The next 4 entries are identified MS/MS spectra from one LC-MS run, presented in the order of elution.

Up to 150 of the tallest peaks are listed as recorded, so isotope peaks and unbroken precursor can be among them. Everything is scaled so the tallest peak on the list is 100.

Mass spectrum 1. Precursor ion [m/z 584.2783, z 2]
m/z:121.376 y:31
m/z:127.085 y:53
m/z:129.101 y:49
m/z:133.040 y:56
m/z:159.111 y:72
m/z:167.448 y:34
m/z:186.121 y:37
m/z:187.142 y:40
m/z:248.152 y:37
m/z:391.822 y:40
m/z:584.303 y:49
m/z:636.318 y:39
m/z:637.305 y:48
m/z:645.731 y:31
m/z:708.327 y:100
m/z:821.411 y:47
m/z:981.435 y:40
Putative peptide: SVC(cam)IAC(cam)QTTK
P(correct): 90%
Elemental formula: C46H82N14O17S2
Precursor mass error: -0.3 ppm
Peak assignments: y5 637.305; y6 708.327; y7 821.411; y8 981.435; y1-18 129.101; a2 159.111

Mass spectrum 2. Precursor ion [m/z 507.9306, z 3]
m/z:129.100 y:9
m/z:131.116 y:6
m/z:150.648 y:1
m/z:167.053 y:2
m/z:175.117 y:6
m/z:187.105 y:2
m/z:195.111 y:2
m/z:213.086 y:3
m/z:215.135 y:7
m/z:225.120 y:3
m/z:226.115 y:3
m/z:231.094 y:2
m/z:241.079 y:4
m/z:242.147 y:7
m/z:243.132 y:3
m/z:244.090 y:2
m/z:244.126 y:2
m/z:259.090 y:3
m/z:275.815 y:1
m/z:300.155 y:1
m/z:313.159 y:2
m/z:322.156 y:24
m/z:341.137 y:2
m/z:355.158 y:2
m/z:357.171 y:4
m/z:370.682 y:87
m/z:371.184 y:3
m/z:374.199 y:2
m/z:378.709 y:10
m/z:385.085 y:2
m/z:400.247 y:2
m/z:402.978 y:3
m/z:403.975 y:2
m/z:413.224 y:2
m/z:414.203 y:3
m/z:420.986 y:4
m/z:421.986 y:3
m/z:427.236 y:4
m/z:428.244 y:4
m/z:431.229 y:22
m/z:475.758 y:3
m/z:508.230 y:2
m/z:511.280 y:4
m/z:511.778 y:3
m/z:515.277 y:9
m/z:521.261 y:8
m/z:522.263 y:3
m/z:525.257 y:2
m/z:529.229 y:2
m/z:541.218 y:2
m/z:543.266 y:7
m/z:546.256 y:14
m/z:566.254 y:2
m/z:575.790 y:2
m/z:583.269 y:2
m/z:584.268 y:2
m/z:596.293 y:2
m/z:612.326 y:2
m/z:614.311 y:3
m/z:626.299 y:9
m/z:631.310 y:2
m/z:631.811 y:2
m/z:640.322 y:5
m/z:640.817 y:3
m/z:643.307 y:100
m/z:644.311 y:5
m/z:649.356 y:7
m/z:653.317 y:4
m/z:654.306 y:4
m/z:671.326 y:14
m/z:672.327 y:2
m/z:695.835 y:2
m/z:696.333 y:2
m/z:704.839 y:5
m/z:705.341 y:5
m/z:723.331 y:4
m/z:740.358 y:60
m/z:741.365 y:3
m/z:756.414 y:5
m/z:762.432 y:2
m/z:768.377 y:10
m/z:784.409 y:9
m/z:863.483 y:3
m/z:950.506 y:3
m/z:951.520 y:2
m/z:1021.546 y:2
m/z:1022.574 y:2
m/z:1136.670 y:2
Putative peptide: IEEEASTLKGSTTR
P(correct): 90%
Elemental formula: C62H108N18O26
Precursor mass error: +1.2 ppm
Peak assignments: y1 175.117; y5 521.261; y6 649.356; y7 762.432; y8 863.483; y9 950.506; y9^2 475.758; y10 1021.546; y10^2 511.280; y11^2 575.790; y12^2 640.322; y13^2 704.839; b2 243.132; y12-18^2 631.310; y12-17^2 631.811; y13-18^2 695.835; y13-17^2 696.333; b2-18 225.120; a2 215.135; y10^2 isotope 511.778; y5 isotope 522.263; y13^2 isotope 705.341

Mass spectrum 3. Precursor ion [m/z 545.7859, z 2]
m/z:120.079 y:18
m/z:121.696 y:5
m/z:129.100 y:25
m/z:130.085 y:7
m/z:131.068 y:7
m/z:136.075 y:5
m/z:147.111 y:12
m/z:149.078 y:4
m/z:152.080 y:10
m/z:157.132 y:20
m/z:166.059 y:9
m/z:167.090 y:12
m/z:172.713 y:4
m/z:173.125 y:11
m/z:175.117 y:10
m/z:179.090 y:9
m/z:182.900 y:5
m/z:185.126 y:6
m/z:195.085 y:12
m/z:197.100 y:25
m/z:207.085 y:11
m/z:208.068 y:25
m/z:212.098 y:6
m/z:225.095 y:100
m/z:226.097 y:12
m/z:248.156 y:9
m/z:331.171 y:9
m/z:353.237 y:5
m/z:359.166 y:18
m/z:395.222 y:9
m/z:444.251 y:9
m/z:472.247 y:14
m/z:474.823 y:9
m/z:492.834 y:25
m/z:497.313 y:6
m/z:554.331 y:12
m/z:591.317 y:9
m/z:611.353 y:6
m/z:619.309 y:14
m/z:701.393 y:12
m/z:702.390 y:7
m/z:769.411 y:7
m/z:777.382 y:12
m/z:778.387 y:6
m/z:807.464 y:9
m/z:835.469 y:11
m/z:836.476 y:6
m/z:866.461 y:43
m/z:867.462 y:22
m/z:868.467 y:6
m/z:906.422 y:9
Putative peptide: SHPGGFLFTK
P(correct): 99%
Elemental formula: C52H75N13O13
Precursor mass error: -3.2 ppm
Peak assignments: y1 147.111; y2 248.156; y3 395.222; y7 769.411; y8 866.461; b2 225.095; y1-18 129.100; y1-17 130.085; b2-18 207.085; a2 197.100; PGG internal 212.098; PGGF internal 359.166; PGGFL internal 472.247; PGGFLF internal 619.309; imm(F) 120.079; b2 isotope 226.097; y8 isotope 867.462; y8 2nd isotope 868.467
Looks chimeric with: TPLRPGGGVVFGPRPK (3+), giving y4 497.313; y5 554.331; y6 701.393; b9 835.469

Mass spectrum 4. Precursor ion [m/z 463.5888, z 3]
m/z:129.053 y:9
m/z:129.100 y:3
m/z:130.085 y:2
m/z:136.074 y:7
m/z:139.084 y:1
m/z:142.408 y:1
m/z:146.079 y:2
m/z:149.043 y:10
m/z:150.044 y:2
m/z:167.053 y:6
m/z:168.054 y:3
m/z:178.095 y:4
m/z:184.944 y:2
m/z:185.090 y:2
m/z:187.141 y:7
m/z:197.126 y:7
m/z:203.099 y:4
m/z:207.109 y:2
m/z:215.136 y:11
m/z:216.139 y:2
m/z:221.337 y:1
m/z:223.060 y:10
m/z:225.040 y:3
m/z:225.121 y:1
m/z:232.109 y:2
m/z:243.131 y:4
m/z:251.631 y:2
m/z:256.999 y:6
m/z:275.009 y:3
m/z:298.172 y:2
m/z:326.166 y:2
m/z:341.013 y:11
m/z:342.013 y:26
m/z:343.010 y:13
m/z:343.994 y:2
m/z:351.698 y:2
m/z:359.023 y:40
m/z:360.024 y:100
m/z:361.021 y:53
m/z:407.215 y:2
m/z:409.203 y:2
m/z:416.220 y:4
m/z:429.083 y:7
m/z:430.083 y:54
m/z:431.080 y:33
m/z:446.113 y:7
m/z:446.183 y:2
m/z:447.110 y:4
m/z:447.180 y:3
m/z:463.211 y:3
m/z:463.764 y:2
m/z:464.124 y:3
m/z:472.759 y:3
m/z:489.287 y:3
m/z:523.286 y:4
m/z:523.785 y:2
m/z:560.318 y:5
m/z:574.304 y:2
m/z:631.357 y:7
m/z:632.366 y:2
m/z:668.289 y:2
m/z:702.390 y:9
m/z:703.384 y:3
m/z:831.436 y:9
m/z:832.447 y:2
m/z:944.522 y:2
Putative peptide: ELTTLEAAAWRK
P(correct): 90%
Elemental formula: C62H101N17O19
Precursor mass error: -1.0 ppm
Peak assignments: y3 489.287; y4 560.318; y5 631.357; y6 702.390; y6^2 351.698; y7 831.436; y7^2 416.220; y8 944.522; y8^2 472.759; y9^2 523.286; b2 243.131; y1-18 129.100; y1-17 130.085; y7-18^2 407.215; b2-18 225.121; b3-18 326.166; a2 215.136; a2 isotope 216.139; y9^2 isotope 523.785; y5 isotope 632.366; y7 isotope 832.447

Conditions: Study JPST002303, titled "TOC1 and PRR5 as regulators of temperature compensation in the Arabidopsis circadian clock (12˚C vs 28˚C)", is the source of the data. Sample species: Arabidopsis thaliana. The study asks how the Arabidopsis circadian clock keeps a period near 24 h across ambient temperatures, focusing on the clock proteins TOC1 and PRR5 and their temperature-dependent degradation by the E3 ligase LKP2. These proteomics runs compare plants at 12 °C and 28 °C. The proteins were cleaved with trypsin. These are HCD spectra acquired on Orbitrap Exploris 480.